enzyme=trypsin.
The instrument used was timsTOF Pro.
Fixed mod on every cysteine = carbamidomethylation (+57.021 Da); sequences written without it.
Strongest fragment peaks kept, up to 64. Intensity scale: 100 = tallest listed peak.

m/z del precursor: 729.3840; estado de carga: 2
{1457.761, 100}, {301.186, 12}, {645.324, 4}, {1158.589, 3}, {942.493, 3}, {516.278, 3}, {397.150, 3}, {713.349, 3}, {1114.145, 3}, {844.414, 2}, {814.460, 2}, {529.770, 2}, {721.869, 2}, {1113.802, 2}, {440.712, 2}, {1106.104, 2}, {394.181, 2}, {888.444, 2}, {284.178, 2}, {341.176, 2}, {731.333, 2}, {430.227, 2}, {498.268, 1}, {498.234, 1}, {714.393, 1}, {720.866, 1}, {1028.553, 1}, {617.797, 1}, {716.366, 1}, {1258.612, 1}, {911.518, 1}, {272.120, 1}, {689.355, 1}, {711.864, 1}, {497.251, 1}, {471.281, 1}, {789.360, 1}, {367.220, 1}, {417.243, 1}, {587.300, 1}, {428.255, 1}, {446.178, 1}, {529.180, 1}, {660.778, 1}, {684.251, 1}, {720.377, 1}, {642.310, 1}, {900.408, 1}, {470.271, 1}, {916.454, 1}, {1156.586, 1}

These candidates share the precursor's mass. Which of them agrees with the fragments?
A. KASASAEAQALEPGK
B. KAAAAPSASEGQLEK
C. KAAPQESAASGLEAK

KASASAEAQALEPGK, option A. b and y ions that find a matching peak: 9 for A, 1 for B and 1 for C.

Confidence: 99%
Fragment assignments:
m/z 301.186: y3
m/z 341.176: b4-NH3
m/z 430.227: y4
m/z 498.268: b6-H2O
m/z 516.278: b6
m/z 645.324: b7
m/z 716.366: b8
m/z 720.377: precursor-H2O++
m/z 720.866: precursor-NH3++
m/z 844.414: b9
m/z 942.493: y9
m/z 1028.553: b11
m/z 1258.612: y13
m/z 1457.761: precursor